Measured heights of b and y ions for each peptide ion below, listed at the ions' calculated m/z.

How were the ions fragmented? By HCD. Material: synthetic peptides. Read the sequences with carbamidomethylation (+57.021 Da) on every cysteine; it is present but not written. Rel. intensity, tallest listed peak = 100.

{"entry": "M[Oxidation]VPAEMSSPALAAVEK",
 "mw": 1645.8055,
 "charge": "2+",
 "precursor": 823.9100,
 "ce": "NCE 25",
 "peaks": [[247.1111,13,"b2"],[276.1554,2,"y2"],[375.2238,1,"y3"],[415.2010,2,"b4"],[446.2609,2,"y4"],[517.2980,2,"y5"],[544.2436,3,"b5"],[675.2841,2,"b6"],[700.8582,100,"y14++"],[798.4720,7,"y8"],[885.5040,5,"y9"],[972.5360,10,"y10"],[1103.5765,9,"y11"],[1232.6191,6,"y12"],[1303.6562,2,"y13"],[1400.7090,32,"y14"]]}

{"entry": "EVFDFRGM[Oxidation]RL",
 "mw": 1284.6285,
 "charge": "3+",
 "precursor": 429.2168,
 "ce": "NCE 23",
 "peaks": [[132.1019,7,"y1"],[229.1183,3,"b2"],[324.6841,4,"y5++"],[398.2184,43,"y6++"],[455.7318,63,"y7++"],[492.2599,1,"y4"],[529.2660,100,"y8++"],[578.8002,3,"y9++"]]}

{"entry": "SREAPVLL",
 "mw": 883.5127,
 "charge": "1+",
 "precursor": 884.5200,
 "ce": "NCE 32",
 "peaks": [[244.1404,31,"b2"],[245.1860,25,"y2"],[373.1830,52,"b3"],[441.3072,100,"y4"],[444.2201,66,"b4"],[512.3442,18,"y5"],[640.3413,25,"b6"],[753.4254,82,"b7"]]}

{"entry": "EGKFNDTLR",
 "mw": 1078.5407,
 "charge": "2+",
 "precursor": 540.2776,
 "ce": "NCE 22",
 "peaks": [[389.2507,50,"y3"],[447.2456,50,"y7++"],[475.7563,100,"y8++"],[618.3206,50,"y5"],[765.3890,100,"y6"]]}

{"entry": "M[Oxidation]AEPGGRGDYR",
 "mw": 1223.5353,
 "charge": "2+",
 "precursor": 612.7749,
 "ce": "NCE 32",
 "peaks": [[175.1190,3,"y1"],[219.0798,4,"b2"],[338.1823,100,"y2"],[348.1224,3,"b3"],[439.2174,19,"y8++"],[877.4275,2,"y8"],[887.3676,40,"b9"],[1050.4309,1,"b10"]]}

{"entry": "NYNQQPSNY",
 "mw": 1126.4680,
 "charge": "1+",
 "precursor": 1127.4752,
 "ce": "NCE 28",
 "peaks": [[278.1135,33,"b2"],[296.1241,8,"y2"],[383.1561,5,"y3"],[392.1565,15,"b3"],[480.2089,100,"y4"],[520.2150,46,"b4"],[608.2675,16,"y5"],[648.2736,64,"b5"],[736.3260,4,"y6"],[745.3264,3,"b6"],[832.3584,2,"b7"],[850.3690,2,"y7"],[946.4013,3,"b8"],[1013.4323,1,"y8"]]}

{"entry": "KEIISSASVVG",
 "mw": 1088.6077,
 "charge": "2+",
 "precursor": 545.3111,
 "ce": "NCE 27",
 "peaks": [[175.1077,55,"y2"],[258.1448,1,"b2"],[274.1761,2,"y3"],[365.2107,1,"b7++"],[371.2289,5,"b3"],[408.7267,10,"b8++"],[458.2609,5,"b9++"],[484.3130,10,"b4"],[507.7951,2,"b10++"],[571.3450,3,"b5"],[606.3093,1,"y7"],[658.3770,2,"b6"],[729.4141,9,"b7"],[816.4462,35,"b8"],[915.5146,100,"b9"]]}

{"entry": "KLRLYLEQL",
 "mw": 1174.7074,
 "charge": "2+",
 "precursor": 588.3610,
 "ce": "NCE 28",
 "peaks": [[132.1019,10,"y1"],[260.1605,22,"y2"],[337.7210,2,"b5++"],[389.2031,5,"y3"],[394.2631,8,"b6++"],[398.2874,7,"b3"],[458.7844,33,"b7++"],[502.2871,2,"y4"],[511.3715,5,"b4"],[522.8137,95,"b8++"],[674.4348,21,"b5"],[787.5189,44,"b6"],[916.5615,100,"b7"],[934.5356,8,"y7"],[1044.6200,18,"b8"],[1047.6198,10,"y8"]]}

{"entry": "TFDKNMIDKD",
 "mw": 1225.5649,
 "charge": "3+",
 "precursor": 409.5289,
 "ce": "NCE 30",
 "peaks": [[134.0448,15,"y1"],[189.0870,3,"y3++"],[249.1234,19,"b2"],[262.1397,82,"y2"],[377.1667,100,"y3"],[432.2182,36,"y7++"],[489.7317,52,"y8++"],[490.2508,67,"y4"],[492.2453,7,"b4"],[563.2659,34,"y9++"],[606.2882,22,"b5"],[621.2913,27,"y5"],[735.3342,39,"y6"],[737.3287,11,"b6"],[863.4291,7,"y7"],[978.4561,6,"y8"]]}

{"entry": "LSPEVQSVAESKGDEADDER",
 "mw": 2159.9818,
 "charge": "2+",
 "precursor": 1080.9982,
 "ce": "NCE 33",
 "peaks": [[175.1190,9,"y1"],[201.1234,2,"b2"],[298.1761,6,"b3"],[304.1616,55,"y2"],[419.1885,18,"y3"],[427.2187,11,"b4"],[526.2871,11,"b5"],[534.2155,2,"y4"],[605.2526,10,"y5"],[654.3457,5,"b6"],[661.2787,1,"y12++"],[734.2952,19,"y6"],[741.3777,1,"b7"],[754.3290,5,"y14++"],[818.3583,10,"y15++"],[840.4462,4,"b8"],[849.3221,4,"y7"],[867.8925,16,"y16++"],[906.3436,34,"y8"],[932.4138,1,"y17++"],[980.9402,100,"y18++"],[1024.4562,17,"y19++"],[1034.4385,13,"y9"],[1040.5259,2,"b10"],[1121.4706,31,"y10"],[1250.5132,18,"y11"],[1321.5503,45,"y12"],[1420.6187,12,"y13"],[1427.7013,2,"b14"],[1507.6506,22,"y14"],[1635.7092,9,"y15"]]}

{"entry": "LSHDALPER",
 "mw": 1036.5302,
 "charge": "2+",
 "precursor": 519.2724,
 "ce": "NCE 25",
 "peaks": [[175.1190,5,"y1"],[201.1234,2,"b2"],[338.1823,8,"b3"],[401.2143,14,"y3"],[419.2143,100,"y7++"],[453.2092,7,"b4"],[462.7303,33,"y8++"],[514.2984,7,"y4"],[524.2463,6,"b5"],[585.3355,13,"y5"],[637.3304,8,"b6"],[700.3624,23,"y6"],[837.4213,4,"y7"],[863.4258,1,"b8"],[924.4534,1,"y8"]]}

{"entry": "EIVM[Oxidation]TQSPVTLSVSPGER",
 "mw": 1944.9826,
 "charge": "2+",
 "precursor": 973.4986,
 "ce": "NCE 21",
 "peaks": [[175.1190,8,"y1"],[243.1339,6,"b2"],[342.2024,3,"b3"],[361.1830,3,"y3"],[458.2358,68,"y4"],[489.2378,13,"b4"],[545.2678,100,"y5"],[590.2854,10,"b5"],[644.3362,15,"y6"],[718.3440,21,"b6"],[731.3682,74,"y7"],[802.9011,33,"y15++"],[805.3760,32,"b7"],[844.4523,16,"y8"],[852.4352,38,"y16++"],[945.5000,36,"y9"],[1001.4972,17,"b9"],[1102.5449,6,"b10"],[1141.6212,81,"y11"],[1215.6289,22,"b11"],[1228.6532,57,"y12"],[1302.6610,4,"b12"],[1356.7118,16,"y13"],[1401.7294,15,"b13"],[1457.7594,17,"y14"],[1488.7615,15,"b14"],[1604.7948,5,"y15"]]}

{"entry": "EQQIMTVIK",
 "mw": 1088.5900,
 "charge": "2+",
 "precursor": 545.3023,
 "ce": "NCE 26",
 "peaks": [[147.1128,18,"y1"],[258.1085,16,"b2"],[260.1969,18,"y2"],[359.2653,11,"y3"],[386.1670,5,"b3"],[416.7517,6,"y7++"],[460.3130,40,"y4"],[480.7810,3,"y8++"],[499.2511,1,"b4"],[591.3535,100,"y5"],[704.4375,55,"y6"],[832.4961,63,"y7"]]}